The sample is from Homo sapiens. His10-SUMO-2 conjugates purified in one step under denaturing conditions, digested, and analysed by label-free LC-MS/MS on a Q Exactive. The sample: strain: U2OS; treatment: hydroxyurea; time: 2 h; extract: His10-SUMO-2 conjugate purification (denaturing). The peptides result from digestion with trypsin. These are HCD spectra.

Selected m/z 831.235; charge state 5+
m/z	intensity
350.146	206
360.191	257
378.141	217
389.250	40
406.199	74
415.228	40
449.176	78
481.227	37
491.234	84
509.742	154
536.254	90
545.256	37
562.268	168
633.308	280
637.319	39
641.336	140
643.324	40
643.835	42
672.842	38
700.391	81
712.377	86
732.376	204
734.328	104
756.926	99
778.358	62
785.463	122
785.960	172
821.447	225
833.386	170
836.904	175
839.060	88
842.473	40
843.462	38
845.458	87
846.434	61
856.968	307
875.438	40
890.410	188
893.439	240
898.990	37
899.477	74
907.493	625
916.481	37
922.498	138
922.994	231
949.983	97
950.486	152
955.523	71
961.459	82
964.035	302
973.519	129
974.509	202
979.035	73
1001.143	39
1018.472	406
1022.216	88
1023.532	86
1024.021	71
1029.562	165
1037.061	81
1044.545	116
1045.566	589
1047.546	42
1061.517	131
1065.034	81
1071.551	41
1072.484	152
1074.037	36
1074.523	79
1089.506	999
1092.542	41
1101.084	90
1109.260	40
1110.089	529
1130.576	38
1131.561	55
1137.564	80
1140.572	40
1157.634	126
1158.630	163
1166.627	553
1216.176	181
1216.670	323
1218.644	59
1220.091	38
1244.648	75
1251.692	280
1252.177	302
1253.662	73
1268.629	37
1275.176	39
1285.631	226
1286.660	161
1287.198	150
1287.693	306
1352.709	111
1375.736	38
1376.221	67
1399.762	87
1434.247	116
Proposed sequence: [Carbamyl]-GNYAERVGAGAPVYMAAVLEYLTAEILELAGNAARDNKK (99%)
Mods: carbamylation on the N-terminus | Elemental formula: C182H291N51O58S | Bond coverage: 28 of 38 | Measured neutral mass: 4151.139 Da | Stretches of unproven order: G1-Y3, E5-R6, P12-V13, N32-D36, N37-K39
Annotated peaks:
350.146 a3
360.191 internal PVY
378.141 b3
389.250 y3
406.199 internal LEY
449.176 b4
481.227 b9++
491.234 internal PVYM
509.742 b10++
536.254 b11-H2O++
545.256 b11++
562.268 internal PVYMA
633.308 internal PVYMAA
643.324 b13++
643.835 y12++
700.391 y13++
734.328 b6
756.926 y14++
821.447 y15++
833.386 b7
856.968 y16++
890.410 b8
898.990 y17-NH3++
899.477 y8-NH3
907.493 y17++
916.481 y8
961.459 b9
964.035 y18++
973.519 y9
1018.472 b10
1037.061 y19-NH3++
1044.545 y10
1045.566 y19++
1061.517 a11
1072.484 b11-NH3
1089.506 b11
1101.084 y20-H2O++
1110.089 y20++
1157.634 y11
1158.630 y11 isotope
1166.627 y21++
1216.176 y22++
1216.670 y22++ isotope
1251.692 y23++
1285.631 b13
1286.660 y12
1287.198 y24++
1287.693 y24++ isotope
1352.709 y25++
1399.762 y13
1434.247 y26++